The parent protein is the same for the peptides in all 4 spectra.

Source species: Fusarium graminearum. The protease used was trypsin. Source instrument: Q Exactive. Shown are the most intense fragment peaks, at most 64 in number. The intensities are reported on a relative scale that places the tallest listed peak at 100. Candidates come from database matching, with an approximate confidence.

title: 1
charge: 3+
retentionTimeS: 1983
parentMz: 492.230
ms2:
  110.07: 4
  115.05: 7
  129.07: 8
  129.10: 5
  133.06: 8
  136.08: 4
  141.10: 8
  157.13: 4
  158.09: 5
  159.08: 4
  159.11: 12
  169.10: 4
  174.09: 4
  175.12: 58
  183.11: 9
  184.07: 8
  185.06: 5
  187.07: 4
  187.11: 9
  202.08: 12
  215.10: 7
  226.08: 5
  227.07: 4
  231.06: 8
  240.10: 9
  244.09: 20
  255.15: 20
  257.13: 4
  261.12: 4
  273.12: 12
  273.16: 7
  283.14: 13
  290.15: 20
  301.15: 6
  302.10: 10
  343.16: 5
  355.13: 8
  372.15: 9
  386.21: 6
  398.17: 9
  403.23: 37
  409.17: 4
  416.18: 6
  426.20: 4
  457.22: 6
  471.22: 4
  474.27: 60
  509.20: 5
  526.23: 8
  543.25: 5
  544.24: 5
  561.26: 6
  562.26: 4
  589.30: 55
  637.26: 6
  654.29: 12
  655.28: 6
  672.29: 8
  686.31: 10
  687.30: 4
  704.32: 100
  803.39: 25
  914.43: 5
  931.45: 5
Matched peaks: y1 +R = 175.12, y2 +D = 290.15, y3 +L = 403.23, y4 +A = 474.27, y5 +D = 589.30, y6 +D = 704.32, y7 +V = 803.39, y8 +Q = 931.45, b2 +GG = 115.05, b3 +S = 202.08, b4 +V = 301.15, b5 +D = 416.18, b6 +Q = 544.24, b7 +Q = 672.29, y1-NH3 = 158.09, y2-NH3 = 273.12, y3-NH3 = 386.21, y6-H2O = 686.31, y6-NH3 = 687.30, y8-NH3 = 914.43, y8-H2O++ = 457.22, b3-H2O = 184.07, b4-H2O = 283.14, b5-H2O = 398.17, b6-H2O = 526.23, b7-H2O = 654.29, b7-NH3 = 655.28, a3 = 174.09, a4 = 273.16, int(DA-CO) = 159.08, int(SV-CO) = 159.11, int(SV-H2O) = 169.10, int(DA) = 187.07, int(SV) = 187.11, int(VD) = 215.10, int(DD) = 231.06, int(DQ) = 244.09, int(QQ) = 257.13, int(DDA) = 302.10, int(VDQ) = 343.16, int(DQQ) = 372.15, int(VDQQ) = 471.22
Best candidate: GGSVDQQVDDALDR (confident, 99%)

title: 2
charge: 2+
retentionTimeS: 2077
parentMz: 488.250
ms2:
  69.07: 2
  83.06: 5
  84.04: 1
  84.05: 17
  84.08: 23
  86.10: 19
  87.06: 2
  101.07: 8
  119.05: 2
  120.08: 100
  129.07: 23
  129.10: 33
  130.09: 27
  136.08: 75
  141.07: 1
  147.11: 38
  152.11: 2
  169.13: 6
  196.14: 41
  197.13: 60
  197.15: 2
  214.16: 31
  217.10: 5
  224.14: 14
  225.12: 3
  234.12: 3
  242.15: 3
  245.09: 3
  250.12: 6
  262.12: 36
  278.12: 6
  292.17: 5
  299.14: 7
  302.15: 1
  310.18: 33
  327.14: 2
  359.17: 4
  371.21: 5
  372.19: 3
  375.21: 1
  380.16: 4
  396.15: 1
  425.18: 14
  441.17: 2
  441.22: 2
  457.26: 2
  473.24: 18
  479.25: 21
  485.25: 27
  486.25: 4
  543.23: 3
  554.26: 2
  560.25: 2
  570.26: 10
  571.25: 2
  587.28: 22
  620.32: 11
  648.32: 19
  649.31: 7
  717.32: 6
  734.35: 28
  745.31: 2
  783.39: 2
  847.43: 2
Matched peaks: y1 +K = 147.11, y2 +Y = 310.18, y3 +Y = 473.24, y4 +N = 587.28, y5 +F = 734.35, y6 +I = 847.43, b2 +QI = 242.15, y1-H2O = 129.10, y1-NH3 = 130.09, y2-H2O = 292.17, y4-NH3 = 570.26, y5-NH3 = 717.32, y5-NH3++ = 359.17, b2-H2O = 224.14, b2-NH3 = 225.12, b3-H2O = 371.21, b3-NH3 = 372.19, b4-H2O = 485.25, b5-H2O = 648.32, a1 = 101.07, a2 = 214.16, prec-H2O++ = 479.25, int(FN-CO) = 234.12, int(NY-CO) = 250.12, int(FN) = 262.12, int(NY) = 278.12, int(YY-CO) = 299.14, int(YY) = 327.14, int(IFN) = 375.21, int(FNY) = 425.18, Q-NH3 immonium = 84.05, K-NH3 immonium = 84.08, L/I immonium = 86.10, N immonium = 87.06, F immonium = 120.08, Y immonium = 136.08
Best candidate: QIFNYYK (confident, 99%)

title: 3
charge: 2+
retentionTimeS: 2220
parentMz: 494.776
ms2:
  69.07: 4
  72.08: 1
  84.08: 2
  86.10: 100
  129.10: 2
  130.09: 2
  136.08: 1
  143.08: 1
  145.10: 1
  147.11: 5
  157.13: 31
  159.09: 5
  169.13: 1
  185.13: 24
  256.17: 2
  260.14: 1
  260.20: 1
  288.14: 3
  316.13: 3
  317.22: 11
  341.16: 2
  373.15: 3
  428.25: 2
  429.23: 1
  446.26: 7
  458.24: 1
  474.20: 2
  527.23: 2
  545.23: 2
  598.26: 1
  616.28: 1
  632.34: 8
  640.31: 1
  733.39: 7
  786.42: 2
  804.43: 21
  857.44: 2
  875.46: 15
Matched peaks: y1 +K = 147.11, y2 +I = 260.20, y3 +G = 317.22, y4 +E = 446.26, y5 +W = 632.34, y6 +T = 733.39, y7 +A = 804.43, y8 +A = 875.46, b2 +IA = 185.13, b3 +A = 256.17, y1-H2O = 129.10, y1-NH3 = 130.09, y4-H2O = 428.25, y4-NH3 = 429.23, y7-H2O = 786.42, a2 = 157.13, int(AA) = 143.08, int(TW-CO) = 260.14, int(TW) = 288.14, int(WE) = 316.13, int(WEG) = 373.15, int(TWEG) = 474.20, K-NH3 immonium = 84.08, L/I immonium = 86.10, W immonium = 159.09
Best candidate: IAATWEGIK (confident, 99%)

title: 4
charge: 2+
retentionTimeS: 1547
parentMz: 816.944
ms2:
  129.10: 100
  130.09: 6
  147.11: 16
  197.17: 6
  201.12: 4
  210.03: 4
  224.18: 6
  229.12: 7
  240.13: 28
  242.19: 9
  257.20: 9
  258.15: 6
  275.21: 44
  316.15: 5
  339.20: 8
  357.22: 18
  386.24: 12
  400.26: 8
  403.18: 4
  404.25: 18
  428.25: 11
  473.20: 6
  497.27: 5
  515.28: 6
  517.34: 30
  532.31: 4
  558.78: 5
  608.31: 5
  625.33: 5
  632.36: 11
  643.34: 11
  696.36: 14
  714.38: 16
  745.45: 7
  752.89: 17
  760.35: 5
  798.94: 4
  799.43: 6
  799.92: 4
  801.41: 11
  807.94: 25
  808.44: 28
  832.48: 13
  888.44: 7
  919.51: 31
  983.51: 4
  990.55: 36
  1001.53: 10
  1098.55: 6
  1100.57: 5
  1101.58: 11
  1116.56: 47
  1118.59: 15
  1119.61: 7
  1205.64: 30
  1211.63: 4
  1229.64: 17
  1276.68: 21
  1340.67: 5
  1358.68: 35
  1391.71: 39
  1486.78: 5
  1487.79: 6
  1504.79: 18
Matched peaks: y1 +K = 147.11, y2 +K = 275.21, y3 +E = 404.25, y4 +I = 517.34, y5 +D = 632.36, y6 +L = 745.45, y7 +S = 832.48, y8 +S = 919.51, y9 +A = 990.55, y11 +SQ = 1205.64, y12 +A = 1276.68, y13 +D = 1391.71, y13++ = 696.36, y14 +L = 1504.79, y14++ = 752.89, b2 +KL = 242.19, b3 +D = 357.22, b4 +A = 428.25, b5 +S = 515.28, b6 +Q = 643.34, b7 +A = 714.38, b8 +S = 801.41, b9 +S = 888.44, b10 +L = 1001.53, b11 +D = 1116.56, b11++ = 558.78, b12 +I = 1229.64, b13 +E = 1358.68, b14 +K = 1486.78, y1-H2O = 129.10, y1-NH3 = 130.09, y2-H2O = 257.20, y3-H2O = 386.24, y10-NH3 = 1101.58, b2-H2O = 224.18, b3-H2O = 339.20, b5-H2O = 497.27, b6-H2O = 625.33, b10-H2O = 983.51, b11-H2O = 1098.55, b12-H2O = 1211.63, b13-H2O = 1340.67, a4 = 400.26, prec-H2O++ = 807.94, prec-NH3++ = 808.44, int(SL) = 201.12, int(LD) = 229.12, int(EK-H2O) = 240.13, int(EK) = 258.15, int(SLD) = 316.15, int(SSLD) = 403.18, b14 isotope = 1487.79
Best candidate: KLDASQASSLDIEKK (confident, 99%)

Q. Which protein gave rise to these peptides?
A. Transaldolase (FUG_LOCUS55326, A0A4E9E673, Gibberella zeae).

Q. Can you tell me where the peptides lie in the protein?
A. GGSVDQQVDDALDR (154-167), IAATWEGIK (224-232), QIFNYYK (299-305), KLDASQASSLDIEKK (353-367).

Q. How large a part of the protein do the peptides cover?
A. Covered: 45 of 413 residues = 11%.